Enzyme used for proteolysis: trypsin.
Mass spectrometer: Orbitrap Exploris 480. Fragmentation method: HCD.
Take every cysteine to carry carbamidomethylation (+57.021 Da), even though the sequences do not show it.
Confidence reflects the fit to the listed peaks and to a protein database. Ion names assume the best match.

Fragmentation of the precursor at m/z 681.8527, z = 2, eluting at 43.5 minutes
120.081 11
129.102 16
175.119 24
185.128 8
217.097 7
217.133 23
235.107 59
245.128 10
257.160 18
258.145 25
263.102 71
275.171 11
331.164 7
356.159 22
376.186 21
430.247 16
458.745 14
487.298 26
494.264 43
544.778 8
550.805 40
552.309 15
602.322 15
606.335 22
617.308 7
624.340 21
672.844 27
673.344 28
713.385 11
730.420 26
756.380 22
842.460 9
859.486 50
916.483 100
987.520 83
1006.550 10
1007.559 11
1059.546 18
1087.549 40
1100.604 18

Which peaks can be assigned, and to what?
175.119 (y1 +R); 487.298 (y4 +NVV); 602.322 (y5 +D); 730.420 (y6 +K); 916.483 (y8 +GE); 458.745 (y8++); 987.520 (y9 +A); 494.264 (y9++); 1100.604 (y10 +L); 550.805 (y10++); 624.340 (y11++ +F); 263.102 (b2 +N(deam)F); 376.186 (b3 +L); 257.160 (y2-NH3); 235.107 (a2); 672.844 (precursor-H2O++); 673.344 (precursor-NH3++); 185.128 (int. LA); 258.145 (int. EK); 120.081 (immonium F)

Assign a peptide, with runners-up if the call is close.
#1 N(deam)FLAGEKDNVVR	99%